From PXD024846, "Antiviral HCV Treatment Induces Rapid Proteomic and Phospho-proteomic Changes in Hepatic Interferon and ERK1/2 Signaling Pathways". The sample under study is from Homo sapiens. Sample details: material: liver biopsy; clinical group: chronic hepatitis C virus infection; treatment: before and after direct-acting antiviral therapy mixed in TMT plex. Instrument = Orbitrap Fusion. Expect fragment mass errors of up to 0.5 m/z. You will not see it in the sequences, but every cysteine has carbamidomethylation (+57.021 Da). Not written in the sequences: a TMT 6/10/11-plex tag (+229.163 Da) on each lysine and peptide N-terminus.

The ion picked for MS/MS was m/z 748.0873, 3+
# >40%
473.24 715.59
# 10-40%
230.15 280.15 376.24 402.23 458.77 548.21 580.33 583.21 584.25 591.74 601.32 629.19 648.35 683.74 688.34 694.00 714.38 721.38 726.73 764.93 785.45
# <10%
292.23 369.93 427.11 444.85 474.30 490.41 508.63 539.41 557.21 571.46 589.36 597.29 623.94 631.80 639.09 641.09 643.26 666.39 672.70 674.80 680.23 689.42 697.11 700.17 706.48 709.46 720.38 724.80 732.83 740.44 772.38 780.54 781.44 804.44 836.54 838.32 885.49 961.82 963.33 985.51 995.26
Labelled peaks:
- y1, 376.24
- y2, 473.24
- y3, 601.32
- y4, 714.38
- y5, 785.45
- y7, 985.51
- b6++, 629.19
- b7++, 672.70
- b9++, 764.93
- y3-NH3, 584.25
- b3-H3PO4++, 402.23
- b4-H3PO4++, 458.77
- b6-H3PO4++, 580.33
- b7-H3PO4++, 623.94
- b8-H3PO4++, 680.23
- b10-H3PO4++, 772.38
- b11-H3PO4++, 836.54
- precursor-H3PO4+++, 715.59
- y2 isotope, 474.30
Likeliest peptide: KM(+15.99)S(+79.97)IQDSLALQPK
Estimated confidence: high
Modified residues: oxidation on M2 and phosphorylation on S3
Elemental formula: C87[13C]12H172N20[15N]3O30PS
Calculated monoisotopic mass: 2241.2412 Da
Share of listed intensity explained: 46%
Source protein: Pleckstrin homology-like domain family B member 2 (PHLDB2, Q86SQ0)
Taxon: Homo sapiens
Measured neutral mass: 2241.240 Da
Stretches of unproven order: K1-D6